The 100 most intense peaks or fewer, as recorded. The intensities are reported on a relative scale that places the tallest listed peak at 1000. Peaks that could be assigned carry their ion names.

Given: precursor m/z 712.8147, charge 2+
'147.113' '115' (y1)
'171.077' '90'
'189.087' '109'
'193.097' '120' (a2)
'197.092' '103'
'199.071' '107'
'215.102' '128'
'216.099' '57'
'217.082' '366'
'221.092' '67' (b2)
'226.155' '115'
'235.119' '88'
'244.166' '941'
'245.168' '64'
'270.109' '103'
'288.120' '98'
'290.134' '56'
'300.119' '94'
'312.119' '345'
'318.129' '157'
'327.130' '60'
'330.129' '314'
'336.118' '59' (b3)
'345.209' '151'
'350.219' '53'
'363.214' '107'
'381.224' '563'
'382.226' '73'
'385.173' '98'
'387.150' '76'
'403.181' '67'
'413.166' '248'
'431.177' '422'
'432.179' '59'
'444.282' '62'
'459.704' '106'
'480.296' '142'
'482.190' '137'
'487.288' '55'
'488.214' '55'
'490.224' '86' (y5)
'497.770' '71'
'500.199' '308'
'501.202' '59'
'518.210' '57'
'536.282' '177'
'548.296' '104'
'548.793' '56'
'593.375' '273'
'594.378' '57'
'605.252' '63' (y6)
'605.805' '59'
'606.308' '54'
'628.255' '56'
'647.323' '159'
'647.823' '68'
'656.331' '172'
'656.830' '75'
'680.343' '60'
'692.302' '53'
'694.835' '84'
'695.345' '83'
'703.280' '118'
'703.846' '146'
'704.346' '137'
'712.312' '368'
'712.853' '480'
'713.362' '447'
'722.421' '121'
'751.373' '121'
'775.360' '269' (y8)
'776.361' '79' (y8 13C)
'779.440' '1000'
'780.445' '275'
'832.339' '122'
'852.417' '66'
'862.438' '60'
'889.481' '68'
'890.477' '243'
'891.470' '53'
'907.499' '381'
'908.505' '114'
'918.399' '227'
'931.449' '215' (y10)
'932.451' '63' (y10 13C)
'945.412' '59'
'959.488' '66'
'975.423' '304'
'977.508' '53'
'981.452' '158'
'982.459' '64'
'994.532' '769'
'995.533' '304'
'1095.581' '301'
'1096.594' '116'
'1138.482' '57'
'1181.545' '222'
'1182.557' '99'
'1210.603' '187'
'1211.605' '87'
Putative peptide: GYDSAGVGIDGGNDK, 0.90
Formula: C58H89N17O25; Calculated mass: 1423.6216 Da; Precursor error: -4.7 ppm; Share of listed intensity explained: 7%; Cleavages seen: 7 of 14; Neutral mass: 1423.615 Da; Residues the ladder does not order: G1-Y2, S4-A5, G6-V7, G8-I9, G11-D14
Probably mixed in: ATDYGPEEVC(+57.02)ER, charge 2, m/z 713.30; its peaks: 288.12: b3 | 692.30: y5 | 918.40: y7 | 975.42: y8 | 1138.48: y9

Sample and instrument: Sampled organism(s): Bos taurus. The sample: material: testes parenchyma. The digestion used trypsin. MS instrument: Q Exactive | fragmentation: HCD.